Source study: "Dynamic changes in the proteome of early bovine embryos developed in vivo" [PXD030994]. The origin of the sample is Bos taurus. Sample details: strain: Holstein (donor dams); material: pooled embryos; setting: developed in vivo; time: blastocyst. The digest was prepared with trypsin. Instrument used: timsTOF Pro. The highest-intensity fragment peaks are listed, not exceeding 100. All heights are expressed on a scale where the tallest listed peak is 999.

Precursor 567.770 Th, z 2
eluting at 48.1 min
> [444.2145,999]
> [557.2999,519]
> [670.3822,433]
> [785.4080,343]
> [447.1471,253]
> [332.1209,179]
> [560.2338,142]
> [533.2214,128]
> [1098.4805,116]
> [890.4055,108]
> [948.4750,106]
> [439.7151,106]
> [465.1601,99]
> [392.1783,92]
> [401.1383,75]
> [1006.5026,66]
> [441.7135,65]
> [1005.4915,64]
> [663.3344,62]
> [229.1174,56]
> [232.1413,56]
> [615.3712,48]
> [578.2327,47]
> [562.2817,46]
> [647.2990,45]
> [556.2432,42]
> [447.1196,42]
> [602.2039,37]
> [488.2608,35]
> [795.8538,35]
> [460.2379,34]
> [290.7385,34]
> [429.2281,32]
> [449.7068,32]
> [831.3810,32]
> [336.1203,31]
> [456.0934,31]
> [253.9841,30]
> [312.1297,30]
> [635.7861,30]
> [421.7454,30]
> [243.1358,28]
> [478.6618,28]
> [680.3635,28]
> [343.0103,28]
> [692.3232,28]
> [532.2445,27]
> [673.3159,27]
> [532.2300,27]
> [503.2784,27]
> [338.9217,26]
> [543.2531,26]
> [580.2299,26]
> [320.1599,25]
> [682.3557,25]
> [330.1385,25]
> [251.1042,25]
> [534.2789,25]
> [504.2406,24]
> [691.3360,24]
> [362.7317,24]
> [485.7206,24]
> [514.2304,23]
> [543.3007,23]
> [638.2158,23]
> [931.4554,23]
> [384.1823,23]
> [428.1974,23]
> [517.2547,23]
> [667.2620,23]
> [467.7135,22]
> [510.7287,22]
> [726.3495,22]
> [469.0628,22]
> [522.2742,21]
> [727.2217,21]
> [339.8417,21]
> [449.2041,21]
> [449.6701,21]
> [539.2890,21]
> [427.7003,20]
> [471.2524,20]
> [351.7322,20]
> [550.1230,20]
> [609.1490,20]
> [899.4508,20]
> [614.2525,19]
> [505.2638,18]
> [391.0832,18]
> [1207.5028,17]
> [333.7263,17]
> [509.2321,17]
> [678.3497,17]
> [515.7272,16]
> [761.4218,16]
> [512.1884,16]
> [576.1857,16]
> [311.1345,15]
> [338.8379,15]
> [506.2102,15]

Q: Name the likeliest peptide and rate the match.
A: EGYDLLPDGR, 99%

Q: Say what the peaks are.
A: 232.1413 (y2 +GR); 444.2145 (y4 +PD); 557.2999 (y5 +L); 670.3822 (y6 +L); 785.4080 (y7 +D); 948.4750 (y8 +Y); 1005.4915 (y9 +G); 465.1601 (b4); 578.2327 (b5 +L); 691.3360 (b6 +L); 330.1385 (y3-NH3); 539.2890 (y5-H2O); 931.4554 (y8-NH3); 332.1209 (b3-H2O); 447.1471 (b4-H2O); 560.2338 (b5-H2O); 673.3159 (b6-H2O); 663.3344 (a6); 229.1174 (int. DL); 392.1783 (int. YDL); 505.2638 (int. YDLL); 1006.5026 (y9 M+1)

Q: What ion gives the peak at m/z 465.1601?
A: m/z: 465.1601 | Ion: b4 | Description: the first 4 residues (EGYD), charge 1+